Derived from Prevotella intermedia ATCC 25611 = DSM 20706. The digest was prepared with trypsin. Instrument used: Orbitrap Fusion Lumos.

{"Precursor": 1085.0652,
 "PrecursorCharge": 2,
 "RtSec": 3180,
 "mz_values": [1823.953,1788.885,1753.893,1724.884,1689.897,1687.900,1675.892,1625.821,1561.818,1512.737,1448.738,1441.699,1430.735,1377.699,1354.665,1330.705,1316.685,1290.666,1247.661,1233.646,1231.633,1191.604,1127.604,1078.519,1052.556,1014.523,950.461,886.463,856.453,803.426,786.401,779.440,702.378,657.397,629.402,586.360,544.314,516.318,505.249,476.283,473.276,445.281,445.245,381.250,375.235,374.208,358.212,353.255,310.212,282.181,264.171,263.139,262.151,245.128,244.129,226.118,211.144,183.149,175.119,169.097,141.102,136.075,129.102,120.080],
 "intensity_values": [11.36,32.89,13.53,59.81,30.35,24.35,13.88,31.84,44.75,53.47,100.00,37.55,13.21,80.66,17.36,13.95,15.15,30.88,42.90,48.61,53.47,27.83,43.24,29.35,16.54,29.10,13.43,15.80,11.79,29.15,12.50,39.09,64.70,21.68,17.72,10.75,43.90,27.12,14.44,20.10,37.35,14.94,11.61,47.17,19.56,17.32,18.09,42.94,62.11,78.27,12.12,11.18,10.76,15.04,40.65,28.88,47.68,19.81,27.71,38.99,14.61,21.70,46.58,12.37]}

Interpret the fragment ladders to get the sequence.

Precursor neutral mass is 2168.116 Da (m/z 1085.0652, charge state 2+).

From the C-terminus, the y series, with water plus one proton (19.018) as its origin:
y1 175.119: +156.101 = R
y2 262.151: +87.032 = S
y3 375.235: +113.084 = L/I
y4 476.283: +101.048 = T
y6 702.378: +226.095 = a mass that would fit E + P
y7 803.426: +101.048 = T
y8 950.461: +147.035 = M(+15.99)
y9 1078.519: +128.058 = Q
y10 1191.604: +113.085 = L/I
y11 1354.665: +163.061 = Y
y12 1441.699: +87.034 = S
y13 1512.737: +71.038 = A
y14 1625.821: +113.084 = L/I
y15 1788.885: +163.064 = Y
End of the y ladder to MH+: 380.24 = a gap, left open

b ions: N-terminus first, starting mass one proton (1.007):
b2 169.097: +168.090 = a mass that would fit A + P
b3 282.181: +113.084 = L/I
b4 381.250: +99.069 = V
b5 544.314: +163.064 = Y
b6 657.397: +113.083 = L/I

These steps get as far as [168.090]LVYLASYLQM[Oxidation]T[226.095]TLSR, leaving the gaps open. Each L may be isoleucine.

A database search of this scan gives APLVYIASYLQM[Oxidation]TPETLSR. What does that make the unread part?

- AP: calculated 168.090, observed 168.090
- PE: calculated 226.095, observed 226.095
Calculated mass 2168.119 Da; observed 2168.116 Da.

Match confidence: confident, 99%
Peak annotations:
- imm Y, 136.075
- a2, 141.102
- b2, 169.097
- y1, 175.119
- y2, 262.151
- b3-H2O, 264.171
- b3, 282.181
- internal PLV, 310.212
- a4, 353.255
- y3-NH3, 358.212
- y3, 375.235
- b4, 381.250
- internal PLVY, 473.276
- y4, 476.283
- a5, 516.318
- b5, 544.314
- internal PLVYI, 586.360
- a6, 629.402
- b6, 657.397
- y6, 702.378
- y7-NH3, 786.401
- y7, 803.426
- y8-CH4SO, 886.463
- y8, 950.461
- y9-CH4SO, 1014.523
- y9, 1078.519
- y10-CH4SO, 1127.604
- y10, 1191.604
- y11-CH4SO, 1290.666
- y11, 1354.665
- y12-CH4SO, 1377.699
- y12, 1441.699
- y13-CH4SO, 1448.738
- y13, 1512.737
- y14-CH4SO, 1561.818
- y14, 1625.821
- y15-CH4SO, 1724.884
- y15, 1788.885
- y16-CH4SO, 1823.953